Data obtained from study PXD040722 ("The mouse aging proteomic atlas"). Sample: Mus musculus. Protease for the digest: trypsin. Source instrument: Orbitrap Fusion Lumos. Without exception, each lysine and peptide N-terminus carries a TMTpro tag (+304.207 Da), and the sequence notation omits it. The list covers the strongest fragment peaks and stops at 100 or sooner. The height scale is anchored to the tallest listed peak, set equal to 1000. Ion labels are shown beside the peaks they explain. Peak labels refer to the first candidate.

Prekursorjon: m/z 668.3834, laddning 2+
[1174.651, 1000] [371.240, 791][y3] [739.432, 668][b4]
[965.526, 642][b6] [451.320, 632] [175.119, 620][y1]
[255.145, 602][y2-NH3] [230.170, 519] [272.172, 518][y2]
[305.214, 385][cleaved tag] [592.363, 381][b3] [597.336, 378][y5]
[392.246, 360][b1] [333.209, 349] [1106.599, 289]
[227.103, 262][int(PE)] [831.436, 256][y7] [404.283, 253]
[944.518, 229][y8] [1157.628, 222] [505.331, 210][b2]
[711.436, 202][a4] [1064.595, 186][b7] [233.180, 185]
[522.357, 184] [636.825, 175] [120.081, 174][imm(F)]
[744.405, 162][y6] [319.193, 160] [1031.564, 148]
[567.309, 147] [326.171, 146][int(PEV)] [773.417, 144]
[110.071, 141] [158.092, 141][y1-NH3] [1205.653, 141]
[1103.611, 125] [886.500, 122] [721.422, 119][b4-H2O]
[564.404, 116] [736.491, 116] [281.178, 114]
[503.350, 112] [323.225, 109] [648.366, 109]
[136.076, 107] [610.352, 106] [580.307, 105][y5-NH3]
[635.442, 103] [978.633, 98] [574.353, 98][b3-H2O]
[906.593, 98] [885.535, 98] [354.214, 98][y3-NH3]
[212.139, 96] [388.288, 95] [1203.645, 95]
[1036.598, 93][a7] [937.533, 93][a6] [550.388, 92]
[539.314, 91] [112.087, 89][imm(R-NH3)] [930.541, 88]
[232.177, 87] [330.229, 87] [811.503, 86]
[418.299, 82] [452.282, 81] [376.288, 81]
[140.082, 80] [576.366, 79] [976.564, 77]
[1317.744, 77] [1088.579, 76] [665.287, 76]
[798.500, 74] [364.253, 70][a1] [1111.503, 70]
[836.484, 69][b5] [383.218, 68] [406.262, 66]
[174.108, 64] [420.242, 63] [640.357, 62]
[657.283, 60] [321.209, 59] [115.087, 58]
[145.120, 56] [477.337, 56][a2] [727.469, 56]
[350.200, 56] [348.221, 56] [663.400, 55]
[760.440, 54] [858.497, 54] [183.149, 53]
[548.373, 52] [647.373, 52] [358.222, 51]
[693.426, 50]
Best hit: SISFPEVPR [almost certain]
Formula: C55[13C]7H99N13[15N]2O17
Monoisotopic mass: 1334.7519 Da
Precursor mass error: +0.3 ppm
Backbone bonds with an ion: 8 of 8
Taxon: Mus musculus
Observed mass: 1334.752 Da
Order not fixed by the main ion series: none